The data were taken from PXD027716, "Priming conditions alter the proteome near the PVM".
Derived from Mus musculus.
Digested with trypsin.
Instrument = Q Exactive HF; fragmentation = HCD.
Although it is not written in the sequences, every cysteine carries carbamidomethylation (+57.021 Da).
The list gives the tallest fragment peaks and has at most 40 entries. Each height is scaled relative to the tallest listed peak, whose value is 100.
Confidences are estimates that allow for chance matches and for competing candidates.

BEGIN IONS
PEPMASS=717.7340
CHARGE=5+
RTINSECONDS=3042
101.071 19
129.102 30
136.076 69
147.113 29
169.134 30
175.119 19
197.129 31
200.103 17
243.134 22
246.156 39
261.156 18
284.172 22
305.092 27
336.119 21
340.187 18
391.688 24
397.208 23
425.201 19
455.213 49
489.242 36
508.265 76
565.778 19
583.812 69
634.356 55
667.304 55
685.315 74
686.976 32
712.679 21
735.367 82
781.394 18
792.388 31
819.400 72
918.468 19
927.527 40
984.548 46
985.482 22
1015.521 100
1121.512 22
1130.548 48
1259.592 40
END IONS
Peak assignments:
m/z 147.11: y1
m/z 261.16: y2
m/z 634.36: y5
m/z 781.39: y6
m/z 197.13: b2
m/z 686.98: b18^3+
m/z 129.10: y1-18
m/z 169.13: a2
m/z 101.07: imm Q
m/z 136.08: imm Y
ID: VPHDPVALEEHFRDDDEGPVSNQGYM[Oxidation]PYLNK (prob. 0.60)
Precursor neutral mass: 3583.634 Da
Probable second peptide in the scan: QAEIENPLEDPVTGDYVHK [z=3] - b2 200.10, y2 284.17, b6 685.32, y7 819.40, y8 918.47, y9 1015.52, y10 1130.55, y11 1259.59